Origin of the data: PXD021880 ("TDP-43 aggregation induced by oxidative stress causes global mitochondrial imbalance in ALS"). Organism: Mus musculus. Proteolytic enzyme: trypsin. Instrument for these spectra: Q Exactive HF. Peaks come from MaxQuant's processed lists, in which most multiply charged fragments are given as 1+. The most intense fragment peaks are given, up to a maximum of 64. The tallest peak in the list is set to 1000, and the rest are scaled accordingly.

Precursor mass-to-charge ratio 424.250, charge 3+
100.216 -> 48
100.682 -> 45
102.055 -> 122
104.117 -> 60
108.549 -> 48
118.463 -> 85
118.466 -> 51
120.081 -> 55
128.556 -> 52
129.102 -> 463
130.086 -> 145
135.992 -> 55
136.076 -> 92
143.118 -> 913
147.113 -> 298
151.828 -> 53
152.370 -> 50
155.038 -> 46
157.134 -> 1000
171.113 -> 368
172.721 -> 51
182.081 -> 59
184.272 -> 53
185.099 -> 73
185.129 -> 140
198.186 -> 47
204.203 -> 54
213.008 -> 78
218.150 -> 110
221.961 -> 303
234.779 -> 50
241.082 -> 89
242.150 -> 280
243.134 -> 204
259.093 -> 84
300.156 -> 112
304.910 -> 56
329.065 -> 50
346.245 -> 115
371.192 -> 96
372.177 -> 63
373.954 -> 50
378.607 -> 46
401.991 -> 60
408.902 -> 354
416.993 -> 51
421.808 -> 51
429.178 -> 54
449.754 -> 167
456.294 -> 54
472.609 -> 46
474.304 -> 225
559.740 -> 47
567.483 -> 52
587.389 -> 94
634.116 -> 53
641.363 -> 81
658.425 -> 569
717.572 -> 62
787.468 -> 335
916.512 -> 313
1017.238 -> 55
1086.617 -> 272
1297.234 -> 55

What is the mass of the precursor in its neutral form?
The value is 1269.728 Da, the product of (m/z − 1.00728) and 3.

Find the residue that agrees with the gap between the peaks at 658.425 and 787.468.
gap=129.043; residue=glutamate (E); residue mass=129.043

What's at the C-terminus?
Lysine, symbol K.

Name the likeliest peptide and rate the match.
LAGLEEALQKAK [99%]

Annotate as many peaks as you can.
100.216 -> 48 [?]
100.682 -> 45 [?]
102.055 -> 122 [immonium E]
104.117 -> 60 [?]
108.549 -> 48 [?]
118.463 -> 85 [?]
118.466 -> 51 [?]
120.081 -> 55 [?]
128.556 -> 52 [?]
129.102 -> 463 [y1-H2O]
130.086 -> 145 [y1-NH3]
135.992 -> 55 [?]
136.076 -> 92 [?]
143.118 -> 913 [int GL-CO]
147.113 -> 298 [y1]
151.828 -> 53 [?]
152.370 -> 50 [?]
155.038 -> 46 [?]
157.134 -> 1000 [a2]
171.113 -> 368 [int GL]
172.721 -> 51 [?]
182.081 -> 59 [?]
184.272 -> 53 [?]
185.099 -> 73 [?]
185.129 -> 140 [b2]
198.186 -> 47 [?]
204.203 -> 54 [?]
213.008 -> 78 [?]
218.150 -> 110 [y2]
221.961 -> 303 [?]
234.779 -> 50 [?]
241.082 -> 89 [int EE-H2O]
242.150 -> 280 [b3]
243.134 -> 204 [int LE]
259.093 -> 84 [int EE]
300.156 -> 112 [int GLE]
304.910 -> 56 [?]
329.065 -> 50 [?]
346.245 -> 115 [y3]
371.192 -> 96 [int AGLE]
372.177 -> 63 [int LEE]
373.954 -> 50 [?]
378.607 -> 46 [?]
401.991 -> 60 [?]
408.902 -> 354 [?]
416.993 -> 51 [?]
421.808 -> 51 [?]
429.178 -> 54 [?]
449.754 -> 167 [y8-H2O^2]
456.294 -> 54 [y4-H2O]
472.609 -> 46 [?]
474.304 -> 225 [y4]
559.740 -> 47 [?]
567.483 -> 52 [?]
587.389 -> 94 [y5]
634.116 -> 53 [?]
641.363 -> 81 [?]
658.425 -> 569 [y6]
717.572 -> 62 [?]
787.468 -> 335 [y7]
916.512 -> 313 [y8]
1017.238 -> 55 [?]
1086.617 -> 272 [y10]
1297.234 -> 55 [?]

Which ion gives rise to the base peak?
You are looking at a2 at m/z 157.134, which corresponds to the first 2 residues (LA), charge 1+, minus CO.

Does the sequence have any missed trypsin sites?
1 missed: after K10.